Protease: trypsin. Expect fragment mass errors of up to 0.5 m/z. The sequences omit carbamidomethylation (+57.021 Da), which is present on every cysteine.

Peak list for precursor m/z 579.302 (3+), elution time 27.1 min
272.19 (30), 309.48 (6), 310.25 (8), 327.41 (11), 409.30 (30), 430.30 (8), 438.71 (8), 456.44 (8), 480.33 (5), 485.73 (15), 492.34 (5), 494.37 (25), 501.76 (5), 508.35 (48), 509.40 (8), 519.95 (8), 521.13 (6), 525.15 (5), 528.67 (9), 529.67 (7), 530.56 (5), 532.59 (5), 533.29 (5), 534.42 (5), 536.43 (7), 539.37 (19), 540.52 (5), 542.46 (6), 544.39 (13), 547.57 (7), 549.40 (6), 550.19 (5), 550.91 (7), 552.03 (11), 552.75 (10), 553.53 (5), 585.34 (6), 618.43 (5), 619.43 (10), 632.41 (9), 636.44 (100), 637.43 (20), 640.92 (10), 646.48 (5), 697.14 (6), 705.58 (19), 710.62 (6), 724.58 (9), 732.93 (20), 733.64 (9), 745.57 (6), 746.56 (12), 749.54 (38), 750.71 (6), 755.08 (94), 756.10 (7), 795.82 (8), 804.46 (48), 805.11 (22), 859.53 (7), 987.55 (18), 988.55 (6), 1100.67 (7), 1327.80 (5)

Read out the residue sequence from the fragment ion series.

Neutral precursor mass: 1734.884 Da, from m/z 579.302 at charge 3+.

y ions: C-terminus first, starting mass water plus a proton (19.018):
y2 272.19: +253.17 = maybe P + R; order not shown
y3 409.30: +137.11 = H
y4 508.35: +99.05 = V
y5 636.44: +128.09 = K/Q
y6 749.54: +113.10 = L/I
The gap from the last y ion to the whole peptide (MH+) is 986.35, which corresponds to a gap, left open

b ions: N-terminus first, starting mass one proton (1.007):
b? 327.41: +326.40 = tentatively Y + Y
b? 456.44: +129.03 = E
b? 585.34: +128.90 = E
b? 745.57: +160.23 = C(+57.02)
b? 859.53: +113.96 = N
b? 987.55: +128.02 = K/Q
b? 1100.67: +113.12 = L/I
b? 1327.80: +227.13 = maybe A + R, or K/Q + V, or L/I + N; order not shown
Interval from the last b ion to the full peptide (MH+ less H2O): 390.08 = a gap, left open

The steps fix {326.40}EECN(K/Q)L(K/Q)VH{253.17}, where a mass stands for residues that they leave open. L is written for L/I.

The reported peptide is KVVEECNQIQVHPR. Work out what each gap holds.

Gap 326.40 -> KVV (326.232)
Gap 253.17 -> PR (253.154)
The whole peptide comes to 1734.884 Da, against 1734.884 measured.

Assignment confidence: 0.99
Fragment ions: y2 272.19, b3-NH3 310.25, b3 327.41, y3 409.30, b7 2+ 430.30, b4 456.44, b8 2+ 494.37, y4 508.35, y4 13C 509.40, b9 2+ 550.91, b5 585.34, y5-H2O 618.43, y5-NH3 619.43, y5 636.44, y5 13C 637.43, y10 2+ 640.92, y11 2+ 705.58, b12 2+ 732.93, b6 745.57, y6 749.54, y6 13C 750.71, y12 2+ 755.08, y13 2+ 804.46, b7 859.53, b8 987.55, b8 13C 988.55, b9 1100.67, b11 1327.80